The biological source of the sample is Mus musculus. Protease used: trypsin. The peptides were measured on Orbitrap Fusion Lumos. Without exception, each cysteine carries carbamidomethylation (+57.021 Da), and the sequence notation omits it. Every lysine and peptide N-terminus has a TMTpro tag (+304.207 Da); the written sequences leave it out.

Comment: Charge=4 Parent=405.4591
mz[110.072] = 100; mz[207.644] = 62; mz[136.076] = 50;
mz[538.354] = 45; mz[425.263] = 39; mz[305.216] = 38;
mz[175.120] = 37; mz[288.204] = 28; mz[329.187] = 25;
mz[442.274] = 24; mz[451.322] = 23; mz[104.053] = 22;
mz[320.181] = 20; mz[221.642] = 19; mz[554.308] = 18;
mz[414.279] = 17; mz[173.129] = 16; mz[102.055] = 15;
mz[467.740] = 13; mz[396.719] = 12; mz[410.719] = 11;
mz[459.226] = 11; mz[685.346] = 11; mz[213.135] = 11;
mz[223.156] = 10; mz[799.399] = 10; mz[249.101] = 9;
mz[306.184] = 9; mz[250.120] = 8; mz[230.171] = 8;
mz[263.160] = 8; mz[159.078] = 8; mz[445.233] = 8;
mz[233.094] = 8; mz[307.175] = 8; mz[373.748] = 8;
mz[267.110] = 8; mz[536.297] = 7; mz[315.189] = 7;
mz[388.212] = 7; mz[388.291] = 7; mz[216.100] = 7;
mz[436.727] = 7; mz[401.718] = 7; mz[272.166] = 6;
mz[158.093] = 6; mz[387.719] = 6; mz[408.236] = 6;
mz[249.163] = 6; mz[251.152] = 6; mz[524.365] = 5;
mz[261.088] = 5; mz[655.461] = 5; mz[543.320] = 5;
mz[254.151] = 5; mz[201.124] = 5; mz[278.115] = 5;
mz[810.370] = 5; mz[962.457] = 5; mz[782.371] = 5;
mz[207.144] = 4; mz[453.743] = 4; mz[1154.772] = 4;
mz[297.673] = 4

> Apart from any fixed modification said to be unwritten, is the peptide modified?
No, there is none to report.

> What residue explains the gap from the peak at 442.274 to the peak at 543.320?
Between the peaks lies a gap of 101.046, matching threonine (T), for which the residue mass is 101.048.

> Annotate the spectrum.
y1 +R 175.120, y2 +I 288.204, y3 +H 425.263, y3++ 213.135, y4 +E 554.308, y5 +M 685.346, y6 +N 799.399, y7 +Y 962.457, b1 +H 442.274, b1++ 221.642, b2 +T 543.320, b2++ 272.166, b3++ +N 329.187, b4++ +Y 410.719, b5++ +N 467.740, y1-NH3 158.093, y3-NH3 408.236, y4-H2O 536.297, y6-NH3 782.371, b2-H2O++ 263.160, b3-H2O++ 320.181, b4-H2O++ 401.718, b5-NH3++ 459.226, a1 414.279, internal TN 216.100, internal HI-CO 223.156, internal EH-H2O 249.101, internal NY-CO 250.120, internal HI 251.152, internal EH 267.110, internal NY 278.115, E immonium 102.055, M immonium 104.053, H immonium 110.072, Y immonium 136.076, cleaved tag 305.216

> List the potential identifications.
  HTNYNMEHIR 0.99

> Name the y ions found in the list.
y1, y2, y3, y4, y5, y6 and y7.